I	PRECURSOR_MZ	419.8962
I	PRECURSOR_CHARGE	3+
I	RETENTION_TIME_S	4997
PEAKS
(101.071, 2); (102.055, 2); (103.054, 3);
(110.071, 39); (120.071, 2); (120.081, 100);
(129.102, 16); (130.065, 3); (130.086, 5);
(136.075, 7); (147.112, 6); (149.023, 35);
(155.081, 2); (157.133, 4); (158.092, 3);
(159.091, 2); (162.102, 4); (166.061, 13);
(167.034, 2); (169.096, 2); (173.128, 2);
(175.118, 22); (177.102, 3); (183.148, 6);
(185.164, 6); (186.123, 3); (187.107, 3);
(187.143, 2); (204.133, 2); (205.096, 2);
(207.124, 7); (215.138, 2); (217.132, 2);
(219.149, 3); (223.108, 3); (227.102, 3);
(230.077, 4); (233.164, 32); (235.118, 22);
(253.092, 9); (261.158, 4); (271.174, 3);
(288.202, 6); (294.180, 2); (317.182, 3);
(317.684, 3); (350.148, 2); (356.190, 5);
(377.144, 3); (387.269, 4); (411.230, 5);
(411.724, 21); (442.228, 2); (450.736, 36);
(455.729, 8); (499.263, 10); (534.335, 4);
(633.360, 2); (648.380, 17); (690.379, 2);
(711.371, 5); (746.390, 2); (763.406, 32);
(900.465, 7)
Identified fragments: imm(H) 110.071; imm(F) 120.081; y1-NH3 158.092; y1 175.118; int(PH-CO) 207.124; int(DN) 230.077; a2 233.164; int(PH) 235.118; int(HD) 253.092; b2 261.158; y2-NH3 271.174; y2 288.202; int(DNF) 377.144; y3 387.269; y7-NH3++ 442.228; y7++ 450.736; y8++ 499.263; y4 534.335; y5 648.380; y6 763.406; y7 900.465
Assignment: LFPHDNFVIR (prob. 99%)
Molecular formula: C60H88N16O14
Theoretical neutral mass: 1256.6666 Da
Share of listed intensity explained: 63%
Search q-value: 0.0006
Precursor neutral mass: 1256.667 Da
Order taken from the database: L1-F2

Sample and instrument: The digesting enzyme was trypsin. Instrument = Q Exactive; fragmentation = HCD.